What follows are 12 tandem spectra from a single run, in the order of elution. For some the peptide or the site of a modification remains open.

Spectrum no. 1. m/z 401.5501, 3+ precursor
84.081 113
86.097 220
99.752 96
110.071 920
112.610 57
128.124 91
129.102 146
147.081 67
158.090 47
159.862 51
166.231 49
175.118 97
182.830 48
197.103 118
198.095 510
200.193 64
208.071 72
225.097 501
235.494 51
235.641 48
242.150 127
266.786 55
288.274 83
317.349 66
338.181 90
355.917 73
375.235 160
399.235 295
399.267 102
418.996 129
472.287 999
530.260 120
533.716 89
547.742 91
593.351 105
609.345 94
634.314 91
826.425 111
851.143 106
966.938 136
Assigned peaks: {"175.118": "y1 +R", "375.235": "y3 +VT", "472.287": "y4 +P", "609.345": "y5 +H", "225.097": "b2 +SH", "338.181": "b3 +I", "158.090": "y1-NH3", "197.103": "a2", "242.150": "internal-IQ", "86.097": "imm. L/I", "110.071": "imm. H"}
Interpretation: SHIQQHPVTR [almost certain]

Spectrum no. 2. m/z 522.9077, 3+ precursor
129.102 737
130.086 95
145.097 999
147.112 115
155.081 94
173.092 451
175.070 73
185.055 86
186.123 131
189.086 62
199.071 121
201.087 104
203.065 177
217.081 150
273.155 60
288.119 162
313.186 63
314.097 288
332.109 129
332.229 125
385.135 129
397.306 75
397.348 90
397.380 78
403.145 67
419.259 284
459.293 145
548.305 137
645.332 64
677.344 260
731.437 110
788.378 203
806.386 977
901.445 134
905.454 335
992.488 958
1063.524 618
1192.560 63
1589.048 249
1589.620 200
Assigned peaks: {"147.112": "y1 +K", "332.229": "y3 +GK", "419.259": "y4 +S", "548.305": "y5 +E", "677.344": "y6 +E", "806.386": "y7 +E", "905.454": "y8 +V", "992.488": "y9 +S", "1063.524": "y10 +A", "1192.560": "y11 +E", "173.092": "b2 +TA", "288.119": "b3 +D", "129.102": "y1-H2O", "130.086": "y1-NH3", "788.378": "y7-H2O", "155.081": "b2-H2O", "145.097": "a2", "175.070": "internal-DS-CO", "185.055": "internal-DS-H2O", "186.123": "internal-GK", "189.086": "internal-SE-CO", "199.071": "internal-SE-H2O", "201.087": "internal-EA", "203.065": "internal-DS", "217.081": "internal-SE", "273.155": "internal-SGK", "314.097": "internal-DSE-H2O", "332.109": "internal-DSE", "403.145": "internal-ADSE"}
Interpretation: TADSEASVEEESGKK [almost certain]

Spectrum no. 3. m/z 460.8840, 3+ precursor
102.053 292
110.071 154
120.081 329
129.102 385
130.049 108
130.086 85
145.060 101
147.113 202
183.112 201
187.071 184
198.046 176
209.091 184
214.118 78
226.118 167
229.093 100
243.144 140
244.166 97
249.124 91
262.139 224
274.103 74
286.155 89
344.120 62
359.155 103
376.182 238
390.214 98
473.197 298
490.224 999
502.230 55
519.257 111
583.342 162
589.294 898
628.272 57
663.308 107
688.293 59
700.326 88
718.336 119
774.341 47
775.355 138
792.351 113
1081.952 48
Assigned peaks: {"147.113": "y1 +K", "262.139": "y2 +D", "376.182": "y3 +N", "490.224": "y4 +N", "589.294": "y5 +V", "718.336": "y6 +E", "775.355": "y7 +G", "243.144": "b2 +NK", "390.214": "b3 +F", "519.257": "b4 +E", "663.308": "b6 +SG", "792.351": "b7 +E", "129.102": "y1-H2O", "130.086": "y1-NH3", "359.155": "y3-NH3", "473.197": "y4-NH3", "700.326": "y6-H2O", "226.118": "b2-NH3", "502.230": "b4-NH3", "774.341": "b7-H2O", "145.060": "internal-SG", "187.071": "internal-GE", "214.118": "internal-VN", "229.093": "internal-NN", "274.103": "internal-ESG", "344.120": "internal-NND", "102.053": "imm. E", "120.081": "imm. F"}
Interpretation: NKFESGEVNNDK [almost certain]

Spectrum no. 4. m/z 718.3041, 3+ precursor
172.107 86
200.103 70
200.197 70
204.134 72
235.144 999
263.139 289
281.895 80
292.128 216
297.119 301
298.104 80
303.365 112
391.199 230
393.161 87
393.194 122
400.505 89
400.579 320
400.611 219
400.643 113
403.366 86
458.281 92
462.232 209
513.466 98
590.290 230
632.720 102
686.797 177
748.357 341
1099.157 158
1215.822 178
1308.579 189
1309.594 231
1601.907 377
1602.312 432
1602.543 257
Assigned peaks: {"204.134": "y2 +GK", "263.139": "b2 +VY", "391.199": "b3 +Q", "462.232": "b4 +A", "235.144": "a2"}
Interpretation: VYQAGGM[Oxidation]PGGM[Oxidation]HEASDAGGGSGK [about even]

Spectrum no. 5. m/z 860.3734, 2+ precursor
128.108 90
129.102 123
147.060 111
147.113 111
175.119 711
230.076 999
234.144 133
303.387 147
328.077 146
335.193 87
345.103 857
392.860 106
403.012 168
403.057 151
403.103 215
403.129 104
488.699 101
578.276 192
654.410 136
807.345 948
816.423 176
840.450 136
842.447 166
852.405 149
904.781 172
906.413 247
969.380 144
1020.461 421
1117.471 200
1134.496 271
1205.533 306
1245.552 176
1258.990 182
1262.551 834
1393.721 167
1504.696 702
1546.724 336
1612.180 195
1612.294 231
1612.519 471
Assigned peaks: {"147.113": "y1 +K", "234.144": "y2 +S", "335.193": "y3 +T", "578.276": "y5 +DQ", "807.345": "y7 +ND", "906.413": "y8 +V", "1020.461": "y9 +N", "1134.496": "y10 +N", "1205.533": "y11 +A", "1262.551": "y12 +G", "230.076": "b2 +ND", "345.103": "b3 +D", "129.102": "y1-H2O", "1117.471": "y10-NH3", "328.077": "b3-NH3"}
Interpretation: NDDLGANNVNDDQTSK [almost certain]

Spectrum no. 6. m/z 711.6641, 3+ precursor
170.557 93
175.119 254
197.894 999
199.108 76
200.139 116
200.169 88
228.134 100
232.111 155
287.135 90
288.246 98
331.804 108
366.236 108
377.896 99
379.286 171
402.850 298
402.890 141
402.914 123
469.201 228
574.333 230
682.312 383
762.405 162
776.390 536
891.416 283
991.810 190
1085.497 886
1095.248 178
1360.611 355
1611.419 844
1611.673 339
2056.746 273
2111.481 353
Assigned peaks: {"175.119": "y1 +R", "574.333": "y5", "776.390": "y7 +SD", "891.416": "y8 +D", "1085.497": "y10 +GH", "1360.611": "y12 +FQ", "287.135": "b3 +TGQ"}
Interpretation: TGQC[Carbamidomethyl]VQVFQGHDSDVNSVR [highly likely]

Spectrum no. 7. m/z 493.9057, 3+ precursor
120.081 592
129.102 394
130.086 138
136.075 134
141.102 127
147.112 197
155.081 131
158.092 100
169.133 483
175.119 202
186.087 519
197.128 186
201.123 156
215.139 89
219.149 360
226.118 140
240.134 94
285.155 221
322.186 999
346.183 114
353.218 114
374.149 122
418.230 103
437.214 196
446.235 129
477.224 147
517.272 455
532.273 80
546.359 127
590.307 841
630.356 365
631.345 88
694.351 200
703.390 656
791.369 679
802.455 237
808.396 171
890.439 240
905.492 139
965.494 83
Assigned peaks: {"175.119": "y1 +R", "322.186": "y2 +F", "437.214": "y3 +D", "694.351": "y6 +GSI", "808.396": "y7 +N", "158.092": "y1-NH3", "791.369": "y7-NH3", "120.081": "imm. F"}
Interpretation: EADLDKNGSIDFR [highly likely]
Probably co-isolated: ANVILMGNR, charge 2, m/z 494.27; its peaks: b2 186.087, b3 285.155, y3 346.183, y4 477.224, y5 590.307, y6 703.390, y7 802.455

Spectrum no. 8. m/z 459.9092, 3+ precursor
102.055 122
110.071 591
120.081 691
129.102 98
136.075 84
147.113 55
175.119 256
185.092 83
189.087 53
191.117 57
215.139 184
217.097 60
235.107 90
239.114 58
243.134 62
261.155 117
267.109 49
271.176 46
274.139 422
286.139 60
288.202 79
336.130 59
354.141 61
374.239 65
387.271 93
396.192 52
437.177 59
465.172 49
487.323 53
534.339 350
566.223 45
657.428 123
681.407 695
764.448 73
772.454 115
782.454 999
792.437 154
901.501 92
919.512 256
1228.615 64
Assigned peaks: {"175.119": "y1 +R", "288.202": "y2 +I", "387.271": "y3 +V", "534.339": "y4 +F", "681.407": "y5 +F", "782.454": "y6 +T", "919.512": "y7 +H", "243.134": "b2 +IE", "271.176": "y2-NH3", "764.448": "y6-H2O", "901.501": "y7-H2O", "215.139": "a2", "239.114": "internal-HT", "267.109": "internal-EH", "336.130": "internal-SEH-H2O", "354.141": "internal-SEH", "396.192": "internal-TFF", "102.055": "imm. E", "110.071": "imm. H", "120.081": "imm. F"}
Interpretation: IESEHTFFVIR [almost certain]
Probably co-isolated: FDGILLNK, charge 2, m/z 460.26; its peaks: y1 147.113, y2 261.155, y3 374.239, y4 487.323, y6 657.428, y7 772.454

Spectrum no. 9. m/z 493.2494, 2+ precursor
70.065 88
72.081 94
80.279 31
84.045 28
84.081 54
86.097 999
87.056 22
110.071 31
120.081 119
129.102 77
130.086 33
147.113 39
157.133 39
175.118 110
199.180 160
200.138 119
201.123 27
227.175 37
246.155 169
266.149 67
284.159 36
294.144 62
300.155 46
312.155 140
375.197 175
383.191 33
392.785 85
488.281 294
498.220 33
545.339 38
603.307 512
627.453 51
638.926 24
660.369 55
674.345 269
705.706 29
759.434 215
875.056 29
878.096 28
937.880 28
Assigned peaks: {"175.118": "y1 +R", "246.155": "y2 +A", "375.197": "y3 +E", "488.281": "y4 +I", "603.307": "y5 +D", "674.345": "y6 +A", "312.155": "b3 +[Gln->pyro-Glu]-QSL", "383.191": "b4 +A", "498.220": "b5 +D", "294.144": "b3-H2O", "84.045": "a1", "284.159": "a3", "201.123": "internal-SL", "300.155": "internal-LAD", "86.097": "imm. L/I"}
Interpretation: [Gln->pyro-Glu]-QSLADIEAR [almost certain]

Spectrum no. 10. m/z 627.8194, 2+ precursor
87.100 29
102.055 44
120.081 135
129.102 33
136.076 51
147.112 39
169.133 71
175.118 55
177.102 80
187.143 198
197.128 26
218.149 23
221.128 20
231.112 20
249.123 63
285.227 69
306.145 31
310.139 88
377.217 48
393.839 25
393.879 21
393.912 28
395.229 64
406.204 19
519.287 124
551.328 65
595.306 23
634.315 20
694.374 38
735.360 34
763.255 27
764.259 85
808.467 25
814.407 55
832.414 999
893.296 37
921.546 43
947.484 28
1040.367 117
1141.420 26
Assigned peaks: {"175.118": "y1 +R", "406.204": "y4 +SGS", "519.287": "y5 +I", "634.315": "y6 +D", "735.360": "y7 +T", "832.414": "y8 +P", "310.139": "b3 +[Gln->pyro-Glu]-QPT", "814.407": "y8-H2O"}
Interpretation: [Gln->pyro-Glu]-QPTIPTDISGSR [almost certain]

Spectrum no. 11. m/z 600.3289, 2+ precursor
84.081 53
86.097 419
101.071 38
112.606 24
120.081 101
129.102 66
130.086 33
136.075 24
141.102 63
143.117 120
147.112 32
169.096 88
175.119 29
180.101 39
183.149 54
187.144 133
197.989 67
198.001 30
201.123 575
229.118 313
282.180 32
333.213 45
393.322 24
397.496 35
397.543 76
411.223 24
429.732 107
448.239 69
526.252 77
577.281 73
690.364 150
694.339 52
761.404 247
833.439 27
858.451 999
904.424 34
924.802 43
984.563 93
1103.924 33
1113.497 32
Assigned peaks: {"147.112": "y1 +K", "333.213": "y3 +SV", "448.239": "y4 +D", "577.281": "y5 +E", "690.364": "y6 +L", "761.404": "y7 +A", "858.451": "y8 +P", "429.732": "y8++", "229.118": "b2 +DI", "129.102": "y1-H2O", "130.086": "y1-NH3", "201.123": "a2", "141.102": "internal-PA-CO", "169.096": "internal-PA", "282.180": "internal-LPA", "411.223": "internal-PALE", "526.252": "internal-PALED", "84.081": "imm. K-NH3", "86.097": "imm. L/I"}
Interpretation: DILPALEDSVK [almost certain]

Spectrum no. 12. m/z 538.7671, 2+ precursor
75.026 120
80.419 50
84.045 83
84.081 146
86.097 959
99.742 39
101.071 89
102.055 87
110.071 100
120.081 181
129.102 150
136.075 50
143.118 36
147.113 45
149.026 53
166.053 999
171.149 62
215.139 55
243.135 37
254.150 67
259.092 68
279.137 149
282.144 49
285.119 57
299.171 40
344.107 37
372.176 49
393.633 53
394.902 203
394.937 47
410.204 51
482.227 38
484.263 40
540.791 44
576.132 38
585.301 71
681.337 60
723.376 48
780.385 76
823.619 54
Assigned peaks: {"166.053": "y1 +M[Oxidation]", "279.137": "y2 +L", "299.171": "b3 +QGL", "215.139": "y2-CH4SO", "282.144": "b3-NH3", "410.204": "b4-H2O", "723.376": "b7-H2O", "780.385": "b8-H2O", "101.071": "a1", "243.135": "internal-LE", "259.092": "internal-EE", "372.176": "internal-LEE", "84.045": "imm. E-H2O", "86.097": "imm. L/I", "102.055": "imm. E"}
Interpretation: QGLEELAGLM[Oxidation] [highly likely]

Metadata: The sample comes from Schistosoma mansoni. Conditions of this sample: material: esophageal fragment of adult worm; time: adult, 45 days after mouse infection. The digesting enzyme was trypsin. For these measurements the instrument was Q Exactive HF.